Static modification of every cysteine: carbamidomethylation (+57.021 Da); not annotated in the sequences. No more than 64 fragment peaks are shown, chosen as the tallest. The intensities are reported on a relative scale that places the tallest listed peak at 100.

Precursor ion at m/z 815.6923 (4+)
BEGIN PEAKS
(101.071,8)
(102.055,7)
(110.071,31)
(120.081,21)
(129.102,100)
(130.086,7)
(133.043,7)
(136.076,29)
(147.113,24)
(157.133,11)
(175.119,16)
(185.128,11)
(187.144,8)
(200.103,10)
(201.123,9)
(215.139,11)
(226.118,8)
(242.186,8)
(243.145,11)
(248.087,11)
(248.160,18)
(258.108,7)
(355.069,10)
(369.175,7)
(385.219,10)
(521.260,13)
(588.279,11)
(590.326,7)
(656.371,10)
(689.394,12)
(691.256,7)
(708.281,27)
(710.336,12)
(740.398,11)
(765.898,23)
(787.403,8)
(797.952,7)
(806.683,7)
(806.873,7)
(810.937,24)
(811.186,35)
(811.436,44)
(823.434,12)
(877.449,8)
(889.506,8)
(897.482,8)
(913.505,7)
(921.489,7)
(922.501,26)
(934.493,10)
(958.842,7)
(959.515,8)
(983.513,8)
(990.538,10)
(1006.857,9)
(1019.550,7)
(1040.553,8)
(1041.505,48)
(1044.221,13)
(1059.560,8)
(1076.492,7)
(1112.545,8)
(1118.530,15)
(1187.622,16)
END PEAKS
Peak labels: 147.113: y1; 248.160: y2; 385.219: y3; 913.505: y8; 740.398: y19³⁺; 1044.221: y27³⁺; 242.186: b2; 1040.553: b9; 877.449: b15²⁺; 990.538: b17²⁺; 958.842: b25³⁺; 129.102: y1-H2O; 130.086: y1-NH3; 810.937: precursor-H2O⁴⁺; 811.186: precursor-NH3⁴⁺; 101.071: immonium Q; 102.055: immonium E; 110.071: immonium H; 811.436: precursor-NH3⁴⁺ isotope
Suggested sequence: KLAEQELLDSNERVQLLHTQNTSLIHTK at M+1 90%
PTMs: none
Elemental formula: C140H236N42O47
Calculated mass: 3257.7368 Da
Intensity explained: 41%
Bonds covered: 9 of 27
Protein: Myosin-3 (MYH3, P11055)
Location: 1701-1728
Taxon: Homo sapiens

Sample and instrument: The sample originates from Homo sapiens. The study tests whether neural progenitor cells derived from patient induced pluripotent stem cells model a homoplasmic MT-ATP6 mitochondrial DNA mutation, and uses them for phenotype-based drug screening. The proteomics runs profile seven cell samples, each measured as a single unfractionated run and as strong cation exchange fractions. Protein digestion was performed with trypsin. Precursors were fragmented using HCD.